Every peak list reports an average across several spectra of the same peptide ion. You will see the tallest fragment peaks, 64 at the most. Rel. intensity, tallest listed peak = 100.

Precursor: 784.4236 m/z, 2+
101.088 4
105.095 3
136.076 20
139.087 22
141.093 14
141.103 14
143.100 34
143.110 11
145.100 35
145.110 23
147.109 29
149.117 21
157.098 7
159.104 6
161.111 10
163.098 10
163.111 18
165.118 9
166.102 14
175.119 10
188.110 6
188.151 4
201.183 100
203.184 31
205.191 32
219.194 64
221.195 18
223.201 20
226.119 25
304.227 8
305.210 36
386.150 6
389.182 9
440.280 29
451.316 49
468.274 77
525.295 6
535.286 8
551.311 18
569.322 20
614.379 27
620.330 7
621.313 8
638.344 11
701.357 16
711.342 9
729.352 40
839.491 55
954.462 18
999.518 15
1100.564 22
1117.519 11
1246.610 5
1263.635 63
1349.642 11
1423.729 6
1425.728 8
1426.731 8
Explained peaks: [(451.316, "y1"), (614.379, "y2"), (839.491, "y4"), (999.518, "y5"), (1100.564, "y6"), (468.274, "b1"), (569.322, "b2"), (729.352, "b3"), (954.462, "b5"), (1117.519, "b6"), (551.311, "b2-H2O"), (711.342, "b3-H2O"), (440.280, "a1"), (701.357, "a3"), (386.150, "internal C[Carbamidomethyl]PQ"), (389.182, "internal PQY"), (136.076, "Imm-Y"), (305.210, "whole tag")]
Proposed sequence: [iTRAQ8plex]-YTC[Carbamidomethyl]PQYK[iTRAQ8plex] - near certain
Mods: an iTRAQ 8-plex tag on the N-terminus, carbamidomethylation on C3 and an iTRAQ 8-plex tag on K7 | Chemical formula: C57[13C]14H110N16[15N]2O19S | Source protein: Leucine--tRNA ligase (leuS, P07813) | Residues: 503-509

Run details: The biological material was derived from Escherichia coli. Ions fragmented via HCD.